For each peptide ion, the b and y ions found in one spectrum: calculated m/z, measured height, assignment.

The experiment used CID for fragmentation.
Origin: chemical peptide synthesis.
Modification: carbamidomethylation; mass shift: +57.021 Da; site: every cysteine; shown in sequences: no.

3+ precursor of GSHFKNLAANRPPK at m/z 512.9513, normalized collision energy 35
147.1128;4 (y1)
171.1128;1 (y3²⁺)
244.1656;17 (y2)
249.1634;4 (y4²⁺)
279.1452;3 (b5²⁺)
282.1197;90 (b3)
306.1848;61 (y5²⁺)
336.1666;16 (b6²⁺)
341.2183;185 (y3)
341.7034;185 (y6²⁺)
377.2219;116 (y7²⁺)
428.2272;482 (b8²⁺)
429.1881;280 (b4)
433.7640;36 (y8²⁺)
463.7458;304 (b9²⁺)
490.7854;84 (y9²⁺)
497.3195;114 (y4)
520.7672;20 (b10²⁺)
554.8329;187 (y10²⁺)
557.2831;43 (b5)
598.8178;179 (b11²⁺)
611.3624;287 (y5)
628.3671;583 (y11²⁺)
647.3442;52 (b12²⁺)
671.3260;49 (b6)
682.3995;1000 (y6)
695.8705;81 (b13²⁺)
696.8966;129 (y12²⁺)
753.4366;239 (y7)
784.4100;39 (b7)
855.4471;40 (b8)
866.5207;13 (y8)
926.4843;38 (b9)
980.5636;13 (y9)
1108.6586;1 (y10)

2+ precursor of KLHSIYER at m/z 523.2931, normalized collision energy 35
175.1190;50 (y1)
242.1863;192 (b2)
290.1843;2 (b5²⁺)
304.1616;127 (y2)
334.1741;1 (y5²⁺)
379.2452;24 (b3)
402.7036;10 (y6²⁺)
436.2372;6 (b7²⁺)
459.2456;14 (y7²⁺)
466.2773;41 (b4)
467.2249;314 (y3)
579.3613;5 (b5)
580.3090;3 (y4)
667.3409;7 (y5)
742.4246;82 (b6)
804.3999;1000 (y6)
871.4672;53 (b7)
917.4839;19 (y7)

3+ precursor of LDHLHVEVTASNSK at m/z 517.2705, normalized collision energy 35
147.1128;2 (y1)
218.1135;2 (y4²⁺)
229.1183;132 (b2)
234.1448;69 (y2)
240.1343;4 (b4²⁺)
304.1559;53 (y6²⁺)
308.6637;169 (b5²⁺)
348.1878;62 (y3)
353.6901;22 (y7²⁺)
358.1979;392 (b6²⁺)
366.1772;125 (b3)
418.2114;32 (y8²⁺)
422.7192;1000 (b7²⁺)
435.2198;379 (y4)
467.7456;145 (y9²⁺)
472.2534;821 (b8²⁺)
506.2569;505 (y5)
522.7773;30 (b9²⁺)
536.2751;99 (y10²⁺)
558.2958;132 (b10²⁺)
592.8171;247 (y11²⁺)
601.8118;71 (b11²⁺)
607.3046;804 (y6)
616.3202;371 (b5)
658.8333;24 (b12²⁺)
661.3466;330 (y12²⁺)
702.3493;32 (b13²⁺)
706.3730;588 (y7)
715.3886;137 (b6)
718.8600;392 (y13²⁺)
835.4156;293 (y8)
844.4312;164 (b7)
934.4840;53 (y9)
943.4996;74 (b8)
1044.5472;9 (b9)
1071.5430;29 (y10)
1115.5844;3 (b10)

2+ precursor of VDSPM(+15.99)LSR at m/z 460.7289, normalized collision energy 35
175.1190;74 (y1)
215.1026;414 (b2)
261.6389;12 (y4²⁺)
262.1510;176 (y2)
302.1347;215 (b3)
310.1653;319 (y5²⁺)
353.6812;1000 (y6²⁺)
375.2350;107 (y3)
399.1874;10 (b4)
411.1947;34 (y7²⁺)
522.2704;71 (y4)
546.2228;27 (b5)
619.3232;549 (y5)
659.3069;53 (b6)
706.3552;952 (y6)
746.3389;24 (b7)
821.3822;143 (y7)

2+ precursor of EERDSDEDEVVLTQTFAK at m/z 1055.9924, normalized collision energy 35
365.2183;111 (y3)
415.1936;53 (b3)
466.2660;247 (y4)
530.2205;218 (b4)
553.1995;54 (b9²⁺)
568.3215;12 (y10²⁺)
594.3246;158 (y5)
617.2526;54 (b5)
652.2679;73 (b11²⁺)
690.3563;26 (y12²⁺)
695.3723;615 (y6)
708.8099;40 (b12²⁺)
732.2795;916 (b6)
759.3337;94 (b13²⁺)
791.3857;65 (y14²⁺)
808.4564;750 (y7)
823.3630;22 (b14²⁺)
861.3221;198 (b7)
873.8868;47 (b15²⁺)
907.5247;510 (y8)
926.9498;326 (y16²⁺)
947.4211;60 (b16²⁺)
976.3490;1000 (b8)
982.9396;583 (b17²⁺)
1006.5931;265 (y9)
1105.3916;345 (b9)
1135.6357;784 (y10)
1204.4601;547 (b10)
1250.6627;201 (y11)
1303.5284;794 (b11)
1379.7053;915 (y12)
1416.6125;734 (b12)
1494.7322;26 (y13)
1517.6602;213 (b13)
1581.7643;177 (y14)
1645.7188;167 (b14)
1696.7913;52 (y15)
1746.7665;68 (b15)
1893.8348;105 (b16)
1964.8719;95 (b17)
1981.9349;3 (y17)